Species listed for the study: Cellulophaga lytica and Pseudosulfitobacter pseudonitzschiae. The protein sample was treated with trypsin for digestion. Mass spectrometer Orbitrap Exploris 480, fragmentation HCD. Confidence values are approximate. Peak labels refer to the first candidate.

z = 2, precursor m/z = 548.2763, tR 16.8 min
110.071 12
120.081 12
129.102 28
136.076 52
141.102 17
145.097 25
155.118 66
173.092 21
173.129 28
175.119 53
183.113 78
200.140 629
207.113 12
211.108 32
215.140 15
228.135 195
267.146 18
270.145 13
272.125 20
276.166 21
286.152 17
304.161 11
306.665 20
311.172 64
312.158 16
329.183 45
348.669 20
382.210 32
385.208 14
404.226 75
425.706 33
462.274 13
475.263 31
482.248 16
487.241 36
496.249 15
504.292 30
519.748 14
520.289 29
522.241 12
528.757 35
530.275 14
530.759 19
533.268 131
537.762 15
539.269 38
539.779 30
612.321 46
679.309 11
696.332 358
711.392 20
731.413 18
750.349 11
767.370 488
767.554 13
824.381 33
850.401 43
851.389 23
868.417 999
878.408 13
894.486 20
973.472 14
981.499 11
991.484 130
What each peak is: y7 = 868.42, a2 = 200.14, y6 = 767.37, y5 = 696.33, b2 = 228.14, y4 = 533.27, y3 = 404.23, b3-H2O = 311.17, y1 = 175.12, immonium Y = 136.08, b3 = 329.18, y7-H2O = 850.40, precursor-H2O++ = 539.27, y7-H2O++ = 425.71, b4-H2O = 382.21, b2-NH3 = 211.11, internal-TA-CO = 145.10, y7-NH3 = 851.39, y2 = 276.17, internal-TA = 173.09, y5++ = 348.67, b3-NH3 = 312.16, y8-H2O++ = 482.25, internal-LT = 215.14, y8 = 981.50, y6-NH3 = 750.35, y5-NH3 = 679.31
Best match: NLTAYEQTR
Match probability: 0.99
PTMs: none | Elemental formula: C46H74N14O17 | Matched intensity: 78% | Bonds covered: 8 of 8 | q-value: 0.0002 | Taxon: Cellulophaga lytica | Precursor neutral mass: 1094.538 Da